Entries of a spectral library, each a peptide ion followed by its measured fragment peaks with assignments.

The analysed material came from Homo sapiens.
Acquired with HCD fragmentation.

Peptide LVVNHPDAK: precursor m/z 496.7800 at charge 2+
102.055 52
110.072 191 imm H
112.087 23
120.081 103
129.102 431 y1-H2O
130.086 196 y1-NH3
136.076 155
147.113 260 y1
159.113 101
171.149 47
175.119 154
185.165 999 a2
187.107 40
193.042 150
200.140 73 y2-H2O
201.123 37 y2-NH3
213.160 464 b2
214.118 20 int(VN)
218.150 549 y2
235.119 20 int(HP)
252.110 70 int(NH)
253.166 20
258.144 56
284.123 57 int(PDA)
312.228 41 b3
321.156 82
331.197 39
332.135 41
333.176 39 y3
341.168 74 y6²⁺
350.145 46 int(HPD)
351.178 151 int(VNH)
382.189 20 y7-NH3²⁺
390.703 161 y7²⁺
412.218 53 y4-H2O
424.267 111
430.229 558 y4
440.238 152 y8²⁺
450.246 44 int(VVNH)
464.188 49 int(NHPD)
475.286 37
478.240 20
479.225 60
535.337 75 a5
546.325 90
549.278 60 y5-H2O
563.257 111
563.329 92 b5
567.288 180 y5
618.345 61
634.292 83
635.346 35
652.301 21
662.324 44
664.306 41 y6-NH3
681.331 338 y6
758.383 36 b7-NH3
762.390 41 y7-H2O
763.376 85 y7-NH3
775.409 163 b7
780.399 923 y7
878.423 42
879.469 166 y8
906.417 66
Confidence in the match: firm, 99%

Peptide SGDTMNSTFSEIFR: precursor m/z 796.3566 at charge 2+
110.072 95
117.066 77 a2
120.081 174 imm F
129.103 181
130.050 70
136.076 122
145.061 230 b2
157.097 191
158.092 94 y1-NH3
171.077 93 int(ST-H2O)
173.129 152
175.119 502 y1
183.077 129
183.113 74
185.165 317
189.087 77 int(ST)
190.098 65
199.072 118 int(DT-H2O)
201.123 100
202.083 76 int(NS)
205.101 154 int(TM-CO)
212.103 80
213.160 202
215.085 75 int(TM-H2O)
217.082 381 int(DT)
233.096 129 int(TM)
256.093 113 int(GDT-H2O)
260.088 347 b3
274.102 134 int(GDT)
282.181 68
298.104 296
305.160 134 y2-NH3
322.188 381 y2
325.114 82
343.125 298 b4-H2O
361.136 380 b4
381.140 180
398.167 239
399.151 261
413.130 66
416.179 131
435.272 417 y3
456.155 76
460.252 70
474.166 161 b5-H2O
475.242 78
492.177 91 b5
564.315 188 y4
571.183 94
589.193 73 b6-NH3
623.313 93
651.347 610 y5
694.351 95
798.416 659 y6
807.439 70
899.462 675 y7
950.480 129
968.482 87 y8-H2O
986.495 829 y8
1082.526 130 y9-H2O
1083.515 330 y9-NH3
1100.538 999 y9
1214.560 70 y10-NH3
1231.579 231 y10
Confidence in the match: firm, 99%

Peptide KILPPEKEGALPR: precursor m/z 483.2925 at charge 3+
110.072 58
129.102 349
175.119 28 y1
183.149 52 int(LP-CO)
185.092 24
197.165 138
199.181 28
201.123 97
211.144 35 int(LP)
224.175 27 b2-H2O
225.160 40 b2-NH3
227.102 21 int(PE)
229.118 33
235.119 24
240.134 22
242.186 22 b2
251.150 65
255.145 35 y2-NH3
272.171 56 y2
303.214 27
324.155 46 int(PPE)
327.274 36 a3
337.260 44 b3-H2O
338.245 21 b3-NH3
355.270 59 b3
370.186 29
385.255 23 y3
385.729 34 y7²⁺
394.201 78
396.165 22
418.229 116
432.254 27
437.716 30
451.264 24
452.250 72 int(PPEK)
452.322 23 b4
456.291 24 y4
477.616 32 prec-NH3³⁺
477.958 29
478.285 19
486.242 86
498.777 187 y9²⁺
513.314 222 y5
538.300 35 y10-H2O²⁺
545.767 32
547.303 999 y10²⁺
554.770 34
561.301 32
563.282 26
590.278 35
594.841 23 y11-H2O²⁺
603.846 128 y11²⁺
623.293 22
642.357 217 y6
660.886 22
661.389 23 b6-NH3
678.416 23 b6
770.454 64 y7
787.395 53
874.435 22
899.495 33 y8
971.479 91
996.545 197 y9
1093.591 35 y10
Confidence in the match: firm, 99%